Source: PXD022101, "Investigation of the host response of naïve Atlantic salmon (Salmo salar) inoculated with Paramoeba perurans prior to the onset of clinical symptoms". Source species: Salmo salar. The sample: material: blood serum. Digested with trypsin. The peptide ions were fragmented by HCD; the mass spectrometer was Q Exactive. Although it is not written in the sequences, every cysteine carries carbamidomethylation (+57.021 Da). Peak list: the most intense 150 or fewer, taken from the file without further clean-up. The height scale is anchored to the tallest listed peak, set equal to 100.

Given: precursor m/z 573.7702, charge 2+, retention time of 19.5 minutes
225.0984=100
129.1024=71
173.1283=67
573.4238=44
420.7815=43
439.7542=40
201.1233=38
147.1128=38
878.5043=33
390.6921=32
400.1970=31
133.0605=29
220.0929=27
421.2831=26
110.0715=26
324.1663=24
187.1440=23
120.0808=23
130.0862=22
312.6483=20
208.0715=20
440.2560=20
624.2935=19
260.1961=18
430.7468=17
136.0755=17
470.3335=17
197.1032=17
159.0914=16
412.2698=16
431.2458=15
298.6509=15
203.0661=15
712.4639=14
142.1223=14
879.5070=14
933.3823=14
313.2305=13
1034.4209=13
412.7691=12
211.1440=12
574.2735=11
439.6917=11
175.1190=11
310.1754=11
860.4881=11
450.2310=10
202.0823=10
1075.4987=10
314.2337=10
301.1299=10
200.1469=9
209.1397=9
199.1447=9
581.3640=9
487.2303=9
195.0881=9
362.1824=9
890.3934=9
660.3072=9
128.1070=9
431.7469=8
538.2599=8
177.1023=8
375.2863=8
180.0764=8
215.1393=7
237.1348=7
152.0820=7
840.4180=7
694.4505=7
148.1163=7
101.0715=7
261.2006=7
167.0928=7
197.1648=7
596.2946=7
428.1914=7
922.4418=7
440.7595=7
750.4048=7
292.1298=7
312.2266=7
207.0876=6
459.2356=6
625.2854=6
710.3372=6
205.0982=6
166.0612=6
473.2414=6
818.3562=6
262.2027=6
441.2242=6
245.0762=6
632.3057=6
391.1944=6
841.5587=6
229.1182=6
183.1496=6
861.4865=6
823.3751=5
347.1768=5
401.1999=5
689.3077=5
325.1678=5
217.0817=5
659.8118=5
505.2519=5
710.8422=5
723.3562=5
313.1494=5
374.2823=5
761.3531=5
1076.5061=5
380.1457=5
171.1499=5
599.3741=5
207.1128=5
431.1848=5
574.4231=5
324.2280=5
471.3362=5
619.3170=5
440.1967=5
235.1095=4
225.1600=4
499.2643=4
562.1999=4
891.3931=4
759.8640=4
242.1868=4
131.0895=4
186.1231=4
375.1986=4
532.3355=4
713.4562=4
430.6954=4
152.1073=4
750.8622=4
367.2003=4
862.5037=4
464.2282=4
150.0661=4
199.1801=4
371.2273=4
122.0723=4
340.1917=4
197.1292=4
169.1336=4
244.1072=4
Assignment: SHVYHVGFSN
Probability correct: 0.99
PTMs: none | Calculated monoisotopic mass: 1145.5254 Da | Backbone bonds with an ion: 8 of 9 | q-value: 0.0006 | Organism: Salmo salar | Specificity: one end was not made by the enzyme
What each peak is: {"225.0984": "b2+", "390.6921": "b7++", "400.1970": "internal-HVY", "133.0605": "y1+", "220.0929": "y2+", "110.0715": "imm H", "324.1663": "b3+", "120.0808": "imm F", "312.6483": "b5++", "624.2935": "b5+", "136.0755": "imm Y", "197.1032": "a2+", "203.0661": "y2-NH3+", "202.0823": "y2-H2O+", "487.2303": "b4+", "362.1824": "b6++", "660.3072": "y6+", "596.2946": "a5+", "922.4418": "y8+", "292.1298": "internal-GFS", "207.0876": "b2-H2O+", "459.2356": "a4+", "441.2242": "internal-HVGF", "391.1944": "internal-VGFS", "823.3751": "y7+", "401.1999": "internal-HVY 13C", "325.1678": "b3+ 13C", "723.3562": "b6+", "313.1494": "b5++ 13C", "499.2643": "internal-VYHV", "464.2282": "b8++"}